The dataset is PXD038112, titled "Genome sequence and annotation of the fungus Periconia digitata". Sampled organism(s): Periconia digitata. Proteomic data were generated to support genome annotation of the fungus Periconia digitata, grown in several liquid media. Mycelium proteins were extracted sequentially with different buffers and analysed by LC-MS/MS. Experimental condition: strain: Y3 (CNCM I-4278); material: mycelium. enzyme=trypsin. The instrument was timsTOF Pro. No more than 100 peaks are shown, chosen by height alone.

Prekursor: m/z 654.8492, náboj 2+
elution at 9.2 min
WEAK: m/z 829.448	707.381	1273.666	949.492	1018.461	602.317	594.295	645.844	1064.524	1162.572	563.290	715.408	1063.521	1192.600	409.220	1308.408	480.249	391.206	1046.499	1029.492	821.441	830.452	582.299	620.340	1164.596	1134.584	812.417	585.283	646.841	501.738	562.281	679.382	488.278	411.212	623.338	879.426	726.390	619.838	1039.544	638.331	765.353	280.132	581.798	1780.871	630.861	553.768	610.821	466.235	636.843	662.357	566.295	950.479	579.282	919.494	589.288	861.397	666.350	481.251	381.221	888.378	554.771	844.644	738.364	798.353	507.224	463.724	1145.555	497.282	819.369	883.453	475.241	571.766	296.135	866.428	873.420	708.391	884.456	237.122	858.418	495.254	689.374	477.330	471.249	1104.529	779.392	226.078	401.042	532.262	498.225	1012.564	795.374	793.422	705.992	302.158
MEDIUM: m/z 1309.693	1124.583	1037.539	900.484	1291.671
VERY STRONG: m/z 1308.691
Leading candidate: ALSHANINQNVK (prob. 99%)
Chemical formula: C55H93N19O18
Mass error: -8.2 ppm
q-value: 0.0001
Protein: Glutamate pyruvate transaminase (PDIGIT_LOCUS4689, A0A9W4U9Q5)
Location: 9-20
Species: Periconia digitata
Measured neutral mass: 1307.684 Da
Order not fixed by the main ion series: A1-L2
Ions assigned:
296.135	int SHA
381.221	a4
391.206	b4-H2O
409.220	b4
411.212	b8²⁺
466.235	b9-H2O²⁺
471.249	y4-NH3
475.241	b9²⁺
480.249	b5
481.251	b5 M+1
488.278	y4
532.262	b10²⁺
581.798	b11²⁺
594.295	b6
602.317	y5
610.821	y11-NH3²⁺
645.844	precursor-H2O²⁺
679.382	a7
689.374	b7-H2O
707.381	b7
708.391	b7 M+1
715.408	y6
812.417	y7-NH3
829.448	y7
830.452	y7 M+1
883.453	y8-NH3
884.456	y8-NH3 M+1
900.484	y8
949.492	b9
1037.539	y9
1046.499	b10-NH3
1063.521	b10
1124.583	y10
1145.555	b11-NH3
1162.572	b11
1308.691	precursor
1309.693	precursor M+1